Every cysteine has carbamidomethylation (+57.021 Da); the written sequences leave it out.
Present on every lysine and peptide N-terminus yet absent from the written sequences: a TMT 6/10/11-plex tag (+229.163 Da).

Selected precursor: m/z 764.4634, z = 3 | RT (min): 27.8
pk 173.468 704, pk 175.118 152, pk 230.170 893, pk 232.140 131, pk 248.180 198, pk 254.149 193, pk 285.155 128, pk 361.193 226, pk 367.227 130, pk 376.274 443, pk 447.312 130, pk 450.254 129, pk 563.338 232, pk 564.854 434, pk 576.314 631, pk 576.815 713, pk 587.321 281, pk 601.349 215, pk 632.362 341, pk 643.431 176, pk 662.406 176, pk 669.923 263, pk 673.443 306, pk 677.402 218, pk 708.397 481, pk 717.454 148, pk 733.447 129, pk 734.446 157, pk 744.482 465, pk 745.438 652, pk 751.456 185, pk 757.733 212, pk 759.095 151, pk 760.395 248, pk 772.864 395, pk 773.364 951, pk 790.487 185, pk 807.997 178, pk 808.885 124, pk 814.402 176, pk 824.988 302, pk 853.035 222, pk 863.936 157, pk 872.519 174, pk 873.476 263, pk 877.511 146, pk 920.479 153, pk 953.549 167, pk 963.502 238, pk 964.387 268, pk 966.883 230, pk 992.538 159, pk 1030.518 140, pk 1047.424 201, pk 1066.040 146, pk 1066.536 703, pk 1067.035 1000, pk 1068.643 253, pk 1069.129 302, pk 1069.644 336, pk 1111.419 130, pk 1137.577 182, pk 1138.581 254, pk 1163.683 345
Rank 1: ELDLAKPIYLQ[Deamidated]TAK - confident
Modified residues: deamidation on Q11 | Theoretical neutral mass: 2290.3757 Da | Intensity explained: 22% | Bond coverage: 8 of 13 | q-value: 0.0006 | From protein: S-adenosylmethionine synthase (CTHT_0009260, G0S098) | Location: 366-379
Labelled peaks:
pk 173.468 704 (?), pk 175.118 152 (?), pk 230.170 893 (tag ion), pk 232.140 131 (?), pk 248.180 198 (?), pk 254.149 193 (?), pk 285.155 128 (?), pk 361.193 226 (?), pk 367.227 130 (?), pk 376.274 443 (y1), pk 447.312 130 (y2), pk 450.254 129 (?), pk 563.338 232 (?), pk 564.854 434 (b6^2), pk 576.314 631 (?), pk 576.815 713 (?), pk 587.321 281 (b3), pk 601.349 215 (?), pk 632.362 341 (?), pk 643.431 176 (?), pk 662.406 176 (?), pk 669.923 263 (b8^2), pk 673.443 306 (?), pk 677.402 218 (y4), pk 708.397 481 (?), pk 717.454 148 (?), pk 733.447 129 (?), pk 734.446 157 (?), pk 744.482 465 (?), pk 745.438 652 (?), pk 751.456 185 (b9^2), pk 757.733 212 (?), pk 759.095 151 (?), pk 760.395 248 (?), pk 772.864 395 (?), pk 773.364 951 (?), pk 790.487 185 (y5), pk 807.997 178 (b10^2), pk 808.885 124 (?), pk 814.402 176 (?), pk 824.988 302 (?), pk 853.035 222 (y11^2), pk 863.936 157 (?), pk 872.519 174 (b11^2), pk 873.476 263 (?), pk 877.511 146 (?), pk 920.479 153 (?), pk 953.549 167 (y6), pk 963.502 238 (?), pk 964.387 268 (?), pk 966.883 230 (?), pk 992.538 159 (?), pk 1030.518 140 (?), pk 1047.424 201 (?), pk 1066.040 146 (?), pk 1066.536 703 (?), pk 1067.035 1000 (?), pk 1068.643 253 (?), pk 1069.129 302 (?), pk 1069.644 336 (?), pk 1111.419 130 (?), pk 1137.577 182 (?), pk 1138.581 254 (?), pk 1163.683 345 (y8)

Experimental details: The sample under study is from Thermochaetoides thermophila. Recorded for this sample: strain: CGMCC 3.17990; material: mycelium; medium: CCM medium; time: 3 days growth; temperature: 30, 50 and 55 °C mixed in one TMT set; fraction: 7. Peptides were produced with trypsin as the protease. Fragment spectra were generated by HCD and measured on Q Exactive Plus.